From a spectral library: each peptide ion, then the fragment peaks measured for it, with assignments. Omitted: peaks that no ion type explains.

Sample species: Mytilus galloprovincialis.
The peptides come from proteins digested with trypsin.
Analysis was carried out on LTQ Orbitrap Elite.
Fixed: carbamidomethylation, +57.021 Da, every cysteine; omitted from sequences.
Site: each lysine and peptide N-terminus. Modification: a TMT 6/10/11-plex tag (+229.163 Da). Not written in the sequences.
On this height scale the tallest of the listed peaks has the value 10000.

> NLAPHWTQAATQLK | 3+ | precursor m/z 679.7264
* (101.070, 336) = Q immonium
* (110.071, 1359) = H immonium
* (159.092, 2927) = W immonium
* (207.124, 609) = int. PH-CO
* (230.113, 399) = int. TQ
* (230.170, 1766) = cleaved tag
* (235.119, 595) = int. PH
* (271.142, 136) = int. QAA
* (301.150, 322) = int. TQA
* (344.213, 1158) = b1
* (376.276, 2208) = y1
* (381.729, 180) = b5++
* (421.198, 182) = int. PHW
* (429.303, 581) = a2
* (457.297, 3523) = b2
* (489.360, 2045) = y2
* (500.338, 554) = a3
* (528.335, 10000) = b3
* (600.392, 422) = y3-NH3
* (617.420, 1255) = y3
* (625.387, 1639) = b4
* (700.456, 172) = y4-H2O
* (718.467, 1584) = y4
* (734.450, 1478) = a5
* (762.446, 3547) = b5
* (789.503, 2198) = y5
* (842.529, 158) = y6-H2O
* (860.542, 1862) = y6
* (971.571, 632) = y7-NH3
* (988.602, 910) = y7
* (1089.647, 1102) = y8
* (1275.716, 355) = y9
Confidence: 99%

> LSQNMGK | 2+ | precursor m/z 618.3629
* (230.170, 10000) = cleaved tag
* (315.259, 1897) = a1
* (343.254, 1690) = b1
* (376.275, 1035) = y1
* (402.291, 393) = a2
* (430.284, 1099) = b2
* (433.297, 1792) = y2
* (530.348, 803) = a3
* (558.342, 684) = b3
* (564.335, 1087) = y3
* (661.354, 403) = y4-NH3
* (672.386, 2808) = b4
* (678.379, 1657) = y4
* (775.428, 833) = a5
* (803.425, 924) = b5
* (806.433, 855) = y5
* (893.470, 4555) = y6
Confidence: 99%

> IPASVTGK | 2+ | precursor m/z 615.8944
* (230.170, 10000) = cleaved tag
* (238.118, 230) = int. PAS-H2O
* (256.129, 478) = int. PAS
* (315.259, 4556) = a1
* (343.254, 3240) = b1
* (376.276, 616) = y1
* (433.298, 1187) = y2
* (456.247, 143) = int. PASVT
* (511.342, 248) = b3
* (534.344, 2207) = y3
* (598.376, 397) = b4
* (633.413, 446) = y4
* (720.445, 1484) = y5
* (791.482, 986) = y6
* (870.519, 344) = y7-H2O
* (888.535, 8257) = y7
Confidence: 99%

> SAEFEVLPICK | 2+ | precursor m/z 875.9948
* (120.081, 567) = F immonium
* (183.149, 411) = int. LP-CO
* (211.144, 405) = int. LP
* (230.170, 6553) = cleaved tag
* (277.118, 336) = int. EF
* (289.208, 578) = a1
* (317.202, 1445) = b1
* (360.245, 728) = a2
* (371.176, 404) = int. PIC
* (376.187, 224) = int. FEV
* (376.276, 1689) = y1
* (388.240, 1138) = b2
* (406.162, 225) = int. EFE
* (477.199, 221) = int. AEFE
* (489.288, 1005) = a3
* (517.282, 3548) = b3
* (536.307, 2841) = y2
* (636.355, 825) = a4
* (649.392, 421) = y3
* (664.350, 2227) = b4
* (746.443, 8294) = y4
* (765.398, 2206) = a5
* (793.393, 10000) = b5
* (859.527, 1950) = y5
* (864.466, 1265) = a6
* (892.462, 6009) = b6
* (958.593, 538) = y6
* (977.547, 716) = a7
* (987.532, 317) = b7-H2O
* (1005.546, 4095) = b7
* (1087.641, 515) = y7
* (1215.681, 377) = b9
* (1750.979, 922) = prec
Confidence: 99%